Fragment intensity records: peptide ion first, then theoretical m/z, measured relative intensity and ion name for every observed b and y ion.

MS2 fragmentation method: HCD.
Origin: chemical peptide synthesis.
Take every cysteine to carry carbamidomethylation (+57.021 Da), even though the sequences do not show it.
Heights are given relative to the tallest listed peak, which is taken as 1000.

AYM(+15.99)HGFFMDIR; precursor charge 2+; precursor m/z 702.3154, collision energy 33
175.119,228 [y1] 235.108,110 [b2] 288.203,1000 [y2] 382.143,70 [b3] 403.230,30 [y3]
511.747,160 [y8²⁺] 519.202,23 [b4] 534.270,42 [y4] 576.224,38 [b5] 585.265,50 [y9²⁺]
681.339,115 [y5] 723.292,22 [b6] 828.407,120 [y6] 870.360,30 [b7] 885.429,563 [y7]
1022.488,347 [y8] 1116.428,55 [b9] 1169.523,23 [y9]

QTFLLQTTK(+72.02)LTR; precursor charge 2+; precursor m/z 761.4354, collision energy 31
175.119,241 [y1] 230.114,477 [b2] 276.167,151 [y2] 377.182,226 [b3] 389.251,170 [y3]
460.264,17 [y7²⁺] 490.266,131 [b4] 516.806,10 [y8²⁺] 573.348,11 [y9²⁺] 589.367,123 [y4]
603.350,33 [b5] 646.882,1 [y10²⁺] 674.380,3 [b11²⁺] 690.414,206 [y5] 731.409,21 [b6]
791.462,596 [y6] 832.456,2 [b7] 919.521,1000 [y7] 1032.605,886 [y8] 1145.689,324 [y9]
1292.757,322 [y10] 1393.805,27 [y11]

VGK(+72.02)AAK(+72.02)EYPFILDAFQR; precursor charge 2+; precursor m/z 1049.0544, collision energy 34
157.097,72 [b2] 175.119,323 [y1] 303.178,92 [y2] 357.213,670 [b3] 428.250,217 [b4]
450.246,117 [y3] 499.287,122 [b5] 521.283,795 [y4] 636.310,177 [y5] 699.404,49 [b6]
749.394,219 [y6] 828.446,42 [b7] 862.478,103 [y7] 1009.547,63 [y8] 1106.599,1000 [y9]
1269.663,468 [y10] 1398.705,326 [y11] 1598.821,121 [y12] 1669.858,75 [y13] 1740.896,50 [y14]

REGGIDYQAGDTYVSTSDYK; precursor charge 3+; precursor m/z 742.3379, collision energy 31
147.113,336 [y1] 286.151,157 [b2] 310.176,150 [y2] 314.656,36 [b6²⁺] 400.194,50 [b4]
400.195,50 [y7²⁺] 495.736,121 [b9²⁺] 512.235,96 [y4] 513.278,444 [b5] 524.246,161 [b10²⁺]
613.283,48 [y5] 618.275,192 [y11²⁺] 628.305,1000 [b6] 700.315,668 [y6] 763.350,193 [b14²⁺]
791.368,320 [b7] 799.383,272 [y7] 857.389,19 [b16²⁺] 919.427,606 [b8] 962.447,64 [y8]
970.431,17 [y18²⁺] 990.464,113 [b9] 1063.494,42 [y9] 1162.512,23 [b11] 1178.521,15 [y10]
1235.543,236 [y11] 1263.560,68 [b12] 1306.580,93 [y12] 1426.623,10 [b13] 1525.692,16 [b14]
1597.702,21 [y14]